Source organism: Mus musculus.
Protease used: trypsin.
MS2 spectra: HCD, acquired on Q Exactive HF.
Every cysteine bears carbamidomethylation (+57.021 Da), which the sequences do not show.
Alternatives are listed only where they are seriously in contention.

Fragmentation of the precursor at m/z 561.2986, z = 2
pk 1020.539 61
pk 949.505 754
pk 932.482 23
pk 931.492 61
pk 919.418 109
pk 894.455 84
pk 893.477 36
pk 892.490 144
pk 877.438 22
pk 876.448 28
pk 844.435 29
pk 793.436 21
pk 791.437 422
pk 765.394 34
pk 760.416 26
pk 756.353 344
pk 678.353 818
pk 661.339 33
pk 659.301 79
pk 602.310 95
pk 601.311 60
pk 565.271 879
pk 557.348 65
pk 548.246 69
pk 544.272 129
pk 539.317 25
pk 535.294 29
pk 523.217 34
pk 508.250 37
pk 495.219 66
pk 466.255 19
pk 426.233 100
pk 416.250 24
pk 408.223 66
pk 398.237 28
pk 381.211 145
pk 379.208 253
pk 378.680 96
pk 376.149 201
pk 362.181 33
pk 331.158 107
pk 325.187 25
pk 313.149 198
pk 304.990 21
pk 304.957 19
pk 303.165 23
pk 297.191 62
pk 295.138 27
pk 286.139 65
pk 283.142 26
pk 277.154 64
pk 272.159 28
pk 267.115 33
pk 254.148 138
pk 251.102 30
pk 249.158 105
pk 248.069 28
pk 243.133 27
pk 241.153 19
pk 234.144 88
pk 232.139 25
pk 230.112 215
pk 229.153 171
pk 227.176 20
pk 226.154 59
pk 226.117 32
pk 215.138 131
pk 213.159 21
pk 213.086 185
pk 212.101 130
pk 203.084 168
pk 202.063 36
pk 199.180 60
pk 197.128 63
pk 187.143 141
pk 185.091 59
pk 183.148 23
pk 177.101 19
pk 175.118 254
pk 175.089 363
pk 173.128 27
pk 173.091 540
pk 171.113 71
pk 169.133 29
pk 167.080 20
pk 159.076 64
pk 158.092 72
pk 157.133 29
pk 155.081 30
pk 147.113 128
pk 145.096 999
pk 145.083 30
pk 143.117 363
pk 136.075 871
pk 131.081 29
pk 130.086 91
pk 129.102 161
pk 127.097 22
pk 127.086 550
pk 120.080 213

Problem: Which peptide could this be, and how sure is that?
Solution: {"TAGTLLGEGFR": "almost certain, 99%"}

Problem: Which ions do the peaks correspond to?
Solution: 120.08 is F immonium, 131.08 is internal GT-CO, 143.12 is internal LG-CO, 145.10 is a2, 155.08 is b2-H2O, 158.09 is y1-NH3, 159.08 is internal GT, 171.11 is internal LG, 173.09 is b2, 175.12 is y1, 187.14 is internal TL-CO, 197.13 is internal TL-H2O, 199.18 is internal LL-CO, 212.10 is b3-H2O, 215.14 is internal TL, 227.18 is internal LL, 230.11 is b3, 254.15 is internal GTL-H2O, 272.16 is internal GTL, 283.14 is y5++, 303.17 is a4, 313.15 is b4-H2O, 331.16 is b4, 362.18 is y3-NH3, 379.21 is y3, 426.23 is b5-H2O, 466.26 is y9-H2O++, 508.25 is y4, 539.32 is b6-H2O, 548.25 is y5-NH3, 565.27 is y5, 678.35 is y6, 791.44 is y7, 892.49 is y8, 931.49 is y9-H2O, 932.48 is y9-NH3, 949.51 is y9, 1020.54 is y10
Probable second peptide in the scan: AMYPDYFSK, 2+, precursor 561.25. Ions: 147.11 is y1, 203.08 is b2, 234.14 is y2, 381.21 is y3, 544.27 is y4, 659.30 is y5, 756.35 is y6, 919.42 is y7